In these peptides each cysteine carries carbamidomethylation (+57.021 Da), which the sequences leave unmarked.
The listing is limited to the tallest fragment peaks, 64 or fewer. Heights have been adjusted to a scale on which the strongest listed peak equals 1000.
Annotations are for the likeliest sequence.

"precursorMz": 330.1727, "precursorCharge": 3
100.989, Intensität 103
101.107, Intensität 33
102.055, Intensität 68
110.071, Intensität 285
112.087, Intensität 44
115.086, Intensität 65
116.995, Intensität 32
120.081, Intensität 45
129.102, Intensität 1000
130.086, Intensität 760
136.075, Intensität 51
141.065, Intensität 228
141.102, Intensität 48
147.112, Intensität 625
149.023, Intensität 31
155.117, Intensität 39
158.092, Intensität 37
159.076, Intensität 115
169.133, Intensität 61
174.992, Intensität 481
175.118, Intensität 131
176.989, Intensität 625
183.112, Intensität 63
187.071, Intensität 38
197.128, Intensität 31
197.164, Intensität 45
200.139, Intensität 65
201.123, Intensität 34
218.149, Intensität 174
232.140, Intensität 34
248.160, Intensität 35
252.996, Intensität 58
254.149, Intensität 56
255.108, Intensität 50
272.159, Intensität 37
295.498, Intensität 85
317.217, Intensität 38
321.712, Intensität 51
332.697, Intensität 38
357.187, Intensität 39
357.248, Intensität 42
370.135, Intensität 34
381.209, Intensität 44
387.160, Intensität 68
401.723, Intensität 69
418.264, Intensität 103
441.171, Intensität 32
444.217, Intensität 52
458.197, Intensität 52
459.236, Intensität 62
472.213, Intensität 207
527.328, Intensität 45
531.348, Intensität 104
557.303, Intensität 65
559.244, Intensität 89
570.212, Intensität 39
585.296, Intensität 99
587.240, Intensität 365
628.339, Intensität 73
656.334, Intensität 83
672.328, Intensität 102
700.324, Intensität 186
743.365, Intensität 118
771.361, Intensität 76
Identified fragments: 147.112: y1 +K; 218.149: y2 +A; 401.723: y7^2; 459.236: y8^2 +D; 187.071: b2 +AD; 458.197: b4 +DR; 771.361: b7 +AEL; 129.102: y1-H2O; 130.086: y1-NH3; 200.139: y2-H2O; 201.123: y2-NH3; 441.171: b4-NH3; 159.076: a2; 743.365: a7; 357.187: int RAE; 387.160: int DDR; 472.213: int DRAE; 101.107: immonium K; 102.055: immonium E; 112.087: immonium R-NH3
Sequence: ADDRAELAK, probability 99%
Mass error: -2.3 ppm; Share of listed intensity explained: 45%; Bonds covered: 5 of 8; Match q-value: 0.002; From protein: Albumin (Alb, P02770); Peptide ends: one end was not made by the enzyme; Residues the ladder does not order: D3-R4, A5-L7

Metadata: The sample analysed here came from Rattus norvegicus. The peptides come from proteins digested with trypsin.